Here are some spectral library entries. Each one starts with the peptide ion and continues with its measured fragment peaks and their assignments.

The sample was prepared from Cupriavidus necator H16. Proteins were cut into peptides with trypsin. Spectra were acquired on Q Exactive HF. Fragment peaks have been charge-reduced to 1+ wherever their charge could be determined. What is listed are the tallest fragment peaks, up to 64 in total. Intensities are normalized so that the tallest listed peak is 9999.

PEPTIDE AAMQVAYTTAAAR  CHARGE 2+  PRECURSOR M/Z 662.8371
101.0062, 751
101.0713, 2873 = imm Q
102.0012, 838
104.0533, 9999 = imm M
115.0867, 1608 = a2
120.0812, 1470
129.1024, 4687
133.0431, 1367
136.0758, 914 = imm Y
143.0818, 1792 = b2
144.0115, 635
147.1134, 736
149.0743, 2164
175.0900, 752
175.1192, 2063 = y1
190.0644, 1332
192.7083, 679
196.0714, 1218
200.1404, 939
226.1206, 633
229.1007, 1158
235.0863, 1754
244.1669, 1308
260.1067, 4326 = internal-MQ
274.1231, 923 = b3
291.1488, 1088
301.1874, 1581
305.2623, 1706
402.1848, 1081 = b4
404.0287, 752
405.2148, 763
590.3250, 1152 = y6
753.3864, 2956 = y7
824.4263, 6801 = y8
923.4815, 4392 = y9
1051.5339, 751 = y10
1310.5388, 773
Probability: 99%

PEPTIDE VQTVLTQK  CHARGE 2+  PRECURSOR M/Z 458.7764
101.0715, 1601 = imm Q
101.1081, 545 = imm K
110.0719, 1041
114.0918, 366
117.1026, 9999
119.0821, 578
124.0872, 590
129.0670, 320
129.1024, 8163 = y1-H2O
130.0867, 1753 = y1-NH3
134.0719, 583
136.0761, 872
147.1129, 2863 = y1
152.0695, 443
152.0821, 4250
158.0926, 482
173.1288, 1399
175.1200, 1146
180.0768, 590
183.1130, 958
185.1654, 538
187.1442, 332
191.0933, 994
194.0811, 1543
197.1290, 593
197.1654, 854
200.1400, 523 = a2
201.1233, 2090
211.1080, 3435 = b2-NH3
211.3467, 861
212.1039, 597
213.1601, 526
215.1397, 757
219.0875, 543
228.1346, 4270 = b2
230.1135, 1992
237.0986, 442
239.1531, 406
240.1349, 627
248.1612, 581
257.1607, 1172 = y2-H2O
258.1443, 1710 = y2-NH3
275.1714, 1878 = y2
294.1441, 675
311.1732, 839 = b3-H2O
314.2076, 659 = internal-TVL
316.1522, 372
329.1841, 429 = b3
358.2103, 506 = y3-H2O
376.2201, 4304 = y3
397.2466, 417
415.2598, 465
452.2274, 690
471.2950, 511 = y4-H2O
489.3055, 2190 = y4
577.3206, 354
588.3747, 1213 = y5
676.3909, 1024
680.3398, 489
689.4202, 4509 = y6
737.3591, 1311
789.4761, 684
800.4489, 1533 = y7-NH3
817.4793, 617 = y7
Probability: 99%